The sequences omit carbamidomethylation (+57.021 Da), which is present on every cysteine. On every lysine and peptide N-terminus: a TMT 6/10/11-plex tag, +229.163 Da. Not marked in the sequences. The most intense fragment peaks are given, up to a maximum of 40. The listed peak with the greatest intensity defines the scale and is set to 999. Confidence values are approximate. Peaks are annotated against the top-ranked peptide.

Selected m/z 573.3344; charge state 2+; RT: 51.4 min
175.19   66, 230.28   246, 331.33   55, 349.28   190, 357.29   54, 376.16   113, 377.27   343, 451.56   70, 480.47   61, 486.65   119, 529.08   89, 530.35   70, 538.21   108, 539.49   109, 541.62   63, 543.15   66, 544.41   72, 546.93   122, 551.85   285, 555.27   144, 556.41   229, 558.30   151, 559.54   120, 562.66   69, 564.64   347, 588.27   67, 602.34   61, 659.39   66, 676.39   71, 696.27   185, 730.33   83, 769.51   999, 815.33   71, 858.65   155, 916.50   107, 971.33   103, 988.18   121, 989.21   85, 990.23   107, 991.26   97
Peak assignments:
175.19 → y1+
544.41 → y5+
769.51 → y7+
377.27 → b1+
602.34 → b3+
659.39 → b4+
730.33 → b5+
858.65 → b6+
971.33 → b7+
349.28 → a1+
564.64 → prec-H2O++
Best match: FPQGAQLR (very strong, 98%)
Monoisotopic mass: 1144.6556 Da; Intensity explained: 43%; Cleavages seen: 6 of 7; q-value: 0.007; Order taken from the database: P2-Q3

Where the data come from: Organism(s): Homo sapiens. Sample conditions: run type: fraction series; material: hiPSC-derived pancreatic endocrine cells and adult pancreatic islets (mixed in TMT pool); extract: basic pH reversed-phase peptide fraction. Proteins were digested with trypsin. Acquisition: CID on Orbitrap Fusion. Low-resolution MS/MS; allow 0.5 m/z on fragment masses.